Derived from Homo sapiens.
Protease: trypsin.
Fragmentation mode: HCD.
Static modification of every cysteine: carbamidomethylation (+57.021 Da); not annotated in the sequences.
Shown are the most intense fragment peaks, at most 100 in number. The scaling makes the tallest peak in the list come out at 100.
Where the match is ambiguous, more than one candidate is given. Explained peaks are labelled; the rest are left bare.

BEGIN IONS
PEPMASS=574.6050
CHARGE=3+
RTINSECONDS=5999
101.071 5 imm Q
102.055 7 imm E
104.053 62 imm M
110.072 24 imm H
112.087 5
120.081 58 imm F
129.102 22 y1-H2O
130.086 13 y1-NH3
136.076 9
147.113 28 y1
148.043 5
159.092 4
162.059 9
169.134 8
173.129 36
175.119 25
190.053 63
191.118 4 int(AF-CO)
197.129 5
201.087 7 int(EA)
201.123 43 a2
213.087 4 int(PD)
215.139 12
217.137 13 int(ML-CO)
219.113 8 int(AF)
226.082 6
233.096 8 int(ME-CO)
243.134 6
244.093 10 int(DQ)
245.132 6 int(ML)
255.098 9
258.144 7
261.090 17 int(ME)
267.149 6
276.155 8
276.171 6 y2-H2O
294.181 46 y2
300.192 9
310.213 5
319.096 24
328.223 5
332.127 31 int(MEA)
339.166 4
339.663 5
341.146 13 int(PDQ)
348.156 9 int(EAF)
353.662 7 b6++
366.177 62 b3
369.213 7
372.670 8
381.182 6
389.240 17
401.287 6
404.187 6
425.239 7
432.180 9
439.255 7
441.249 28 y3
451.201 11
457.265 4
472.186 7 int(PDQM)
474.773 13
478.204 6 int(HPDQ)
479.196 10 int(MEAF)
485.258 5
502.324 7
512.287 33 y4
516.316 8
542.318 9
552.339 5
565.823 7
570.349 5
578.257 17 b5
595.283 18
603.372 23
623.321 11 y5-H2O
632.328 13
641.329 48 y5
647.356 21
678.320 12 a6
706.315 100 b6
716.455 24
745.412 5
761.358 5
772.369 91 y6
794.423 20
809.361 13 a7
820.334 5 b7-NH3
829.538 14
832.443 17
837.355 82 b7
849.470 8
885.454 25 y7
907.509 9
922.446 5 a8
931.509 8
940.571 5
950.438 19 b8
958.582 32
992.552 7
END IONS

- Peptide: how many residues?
  A total of 14 residues.

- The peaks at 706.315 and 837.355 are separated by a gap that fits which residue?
  Gap 131.040: methionine (M), residue mass 131.040.

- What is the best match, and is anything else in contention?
  DLHPDQMLMEAFFK (99%)